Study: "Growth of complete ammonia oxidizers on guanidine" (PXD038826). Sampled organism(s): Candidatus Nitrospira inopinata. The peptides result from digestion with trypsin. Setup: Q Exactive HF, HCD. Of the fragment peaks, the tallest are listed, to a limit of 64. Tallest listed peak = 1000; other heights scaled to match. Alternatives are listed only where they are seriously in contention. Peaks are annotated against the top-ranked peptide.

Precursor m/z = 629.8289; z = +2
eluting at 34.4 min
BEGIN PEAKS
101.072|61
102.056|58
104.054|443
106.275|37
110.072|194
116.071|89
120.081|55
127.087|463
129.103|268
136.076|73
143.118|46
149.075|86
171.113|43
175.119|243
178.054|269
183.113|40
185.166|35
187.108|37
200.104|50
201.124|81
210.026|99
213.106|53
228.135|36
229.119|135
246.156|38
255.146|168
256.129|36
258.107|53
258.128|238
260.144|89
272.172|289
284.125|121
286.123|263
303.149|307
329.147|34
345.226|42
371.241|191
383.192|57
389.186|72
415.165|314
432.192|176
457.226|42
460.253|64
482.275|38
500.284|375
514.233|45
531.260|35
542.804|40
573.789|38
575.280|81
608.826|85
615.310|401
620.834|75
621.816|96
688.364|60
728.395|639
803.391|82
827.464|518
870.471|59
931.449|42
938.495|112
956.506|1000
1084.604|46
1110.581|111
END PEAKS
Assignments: y1 +R at 175.119, y2 +P at 272.172, y3 +V at 371.241, y4 +E at 500.284, y5 +D at 615.310, y6 +L at 728.395, y7 +V at 827.464, y8 +E at 956.506, y9 +K at 1084.604, y9^2 at 542.804, b2 +[Carbamyl]-MK at 303.149, b3 +E at 432.192, b4 +V at 531.260, y2-17 at 255.146, y4-18 at 482.275, y8-18 at 938.495, b2-17 at 286.123, b3-17 at 415.165, b4-17 at 514.233, int EV-28 at 201.124, int EV at 229.119, immonium E at 102.056, immonium M at 104.054
Leading candidate: [Carbamyl]-MKEVLDEVPR
Certainty: 0.75
Next best: MK[Carbamyl]EVLDEVPR 0.15
Same sequence; the site is what is uncertain.
From protein: Pyruvate carboxylase, subunit B (pycB, A0A0S4KV09)
Precursor neutral mass: 1257.643 Da